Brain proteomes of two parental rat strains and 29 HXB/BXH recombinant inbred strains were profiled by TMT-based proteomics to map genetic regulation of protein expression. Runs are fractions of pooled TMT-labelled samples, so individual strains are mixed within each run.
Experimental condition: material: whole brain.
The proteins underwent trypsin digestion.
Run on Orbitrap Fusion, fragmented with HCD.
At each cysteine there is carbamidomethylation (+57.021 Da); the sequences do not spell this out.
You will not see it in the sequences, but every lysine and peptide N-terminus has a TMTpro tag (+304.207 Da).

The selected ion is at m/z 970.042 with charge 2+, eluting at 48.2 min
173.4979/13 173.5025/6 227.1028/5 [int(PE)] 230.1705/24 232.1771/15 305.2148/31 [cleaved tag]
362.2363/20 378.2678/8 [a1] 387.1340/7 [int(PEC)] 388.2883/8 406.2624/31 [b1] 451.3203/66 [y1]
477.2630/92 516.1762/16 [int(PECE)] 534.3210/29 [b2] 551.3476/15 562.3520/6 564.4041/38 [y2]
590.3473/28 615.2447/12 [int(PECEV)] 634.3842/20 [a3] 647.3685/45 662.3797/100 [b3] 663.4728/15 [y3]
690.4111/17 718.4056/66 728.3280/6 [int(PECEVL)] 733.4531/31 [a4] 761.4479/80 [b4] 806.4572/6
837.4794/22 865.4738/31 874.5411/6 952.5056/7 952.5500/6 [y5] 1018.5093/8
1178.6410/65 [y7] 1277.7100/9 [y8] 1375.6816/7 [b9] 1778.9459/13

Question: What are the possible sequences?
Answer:
1. TQQVPECEVLK (0.99)

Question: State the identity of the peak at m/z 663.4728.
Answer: The peak at m/z 663.4728 is y3: the last 3 residues (VLK), charge 1+.

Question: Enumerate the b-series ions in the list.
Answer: b1, b2, b3, b4 and b9.

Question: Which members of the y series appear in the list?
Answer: y1, y2, y3, y5, y7 and y8.